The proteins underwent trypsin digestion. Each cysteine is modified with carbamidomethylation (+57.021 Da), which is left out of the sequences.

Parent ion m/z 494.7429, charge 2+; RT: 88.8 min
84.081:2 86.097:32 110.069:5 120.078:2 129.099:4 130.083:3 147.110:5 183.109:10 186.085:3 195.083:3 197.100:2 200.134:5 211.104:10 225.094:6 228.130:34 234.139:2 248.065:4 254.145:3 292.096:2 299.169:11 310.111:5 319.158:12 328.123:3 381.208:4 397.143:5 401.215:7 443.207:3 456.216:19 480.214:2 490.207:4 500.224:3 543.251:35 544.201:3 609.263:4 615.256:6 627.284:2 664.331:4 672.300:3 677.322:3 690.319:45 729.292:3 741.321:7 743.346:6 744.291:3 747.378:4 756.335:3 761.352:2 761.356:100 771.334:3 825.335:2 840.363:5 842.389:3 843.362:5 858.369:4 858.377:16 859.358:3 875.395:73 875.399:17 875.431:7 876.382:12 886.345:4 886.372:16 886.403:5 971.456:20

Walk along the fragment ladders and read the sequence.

The precursor ion at m/z 494.7429 carries charge 2+, so its neutral mass is 987.471 Da.

The y ions, taken from the C-terminus, build up from water plus a proton (19.018):
y 319.158: +300.140 = tentatively H + Y, or N + W, order unknown
y 456.216: +137.058 = H
y 543.251: +87.035 = S
y 690.319: +147.068 = F
y 761.356: +71.037 = A
y 875.399: +114.043 = N
The whole peptide (MH+) lies 113.08 above the last y ion, matching L/I

b series (read from the N-terminus; start 1.007, a proton):
b2 228.130: +227.123 = tentatively A + R, or L/I + N, or Q + V, order unknown
b3 299.169: +71.039 = A
b 842.389: +543.220 = residues not identified by this step
Last b ion to MH+ minus water: 128.08 = K

The complement of y 319.158 lies 172.06 from b 842.389: tentatively D + G, order unknown

Putting the steps together: LNAFSH<172.06>K. This is not a full sequence. L stands for leucine or isoleucine, which have the same mass.

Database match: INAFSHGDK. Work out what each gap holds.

172.06 = GD (calculated 172.048)
Calculated mass 987.477 Da; observed 987.471 Da.

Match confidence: 0.99
Peak labels:
y3: 319.16
y4: 456.22
y5: 543.25
y6: 690.32
y7: 761.36
y8: 875.40
b2: 228.13
b3: 299.17
b8: 842.39
y6-H2O: 672.30
y7-H2O: 743.35
y8-NH3: 858.38
b2-NH3: 211.10
internal NA: 186.09
internal HGD: 310.11
internal SHGD: 397.14
imm K-NH3: 84.08
imm L/I: 86.10
imm H: 110.07
imm F: 120.08